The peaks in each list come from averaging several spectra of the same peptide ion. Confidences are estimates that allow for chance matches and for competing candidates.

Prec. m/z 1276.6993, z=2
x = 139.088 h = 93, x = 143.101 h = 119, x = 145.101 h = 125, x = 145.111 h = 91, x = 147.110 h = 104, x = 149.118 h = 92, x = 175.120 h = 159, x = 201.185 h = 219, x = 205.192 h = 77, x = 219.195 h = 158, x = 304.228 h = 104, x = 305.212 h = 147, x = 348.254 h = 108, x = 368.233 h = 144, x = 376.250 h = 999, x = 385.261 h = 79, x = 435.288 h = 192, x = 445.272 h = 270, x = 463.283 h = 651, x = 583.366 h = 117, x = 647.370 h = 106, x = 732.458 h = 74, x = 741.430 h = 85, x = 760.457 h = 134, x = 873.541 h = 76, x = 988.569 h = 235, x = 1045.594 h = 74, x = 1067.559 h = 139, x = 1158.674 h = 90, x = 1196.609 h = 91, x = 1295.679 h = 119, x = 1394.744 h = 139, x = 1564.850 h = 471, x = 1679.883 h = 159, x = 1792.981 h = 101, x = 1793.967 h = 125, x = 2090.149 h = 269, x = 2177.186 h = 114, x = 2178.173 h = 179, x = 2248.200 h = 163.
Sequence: [iTRAQ8plex]-ASPSLLDGIVVEYYGTPTPLR (99%)
Modified residues: an iTRAQ 8-plex tag on the N-terminus | Elemental formula: C110[13C]7H186N27[15N]O35 | Share of listed intensity explained: 81% | Protein: Ribosome-recycling factor (frr, P0A805) | Protein's organism: Escherichia coli | Order taken from the database: P3-S4, G15-T16, P17-T18, P19-L20
Ions assigned:
- y1, 175.120
- cleaved tag, 305.212
- a1, 348.254
- y3-NH3, 368.233
- b1, 376.250
- y3, 385.261
- a2, 435.288
- b2-H2O, 445.272
- b2, 463.283
- y5, 583.366
- b4, 647.370
- a5, 732.458
- y7, 741.430
- b5, 760.457
- b6, 873.541
- b7, 988.569
- b8, 1045.594
- y9, 1067.559
- b9, 1158.674
- y10, 1196.609
- y11, 1295.679
- y12, 1394.744
- y14, 1564.850
- y15, 1679.883
- y16, 1792.981
- b14-H2O, 1793.967
- y19, 2090.149
- y20, 2177.186
- y20 M+1, 2178.173

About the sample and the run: The specimen is from Escherichia coli. Peptides were fragmented with HCD.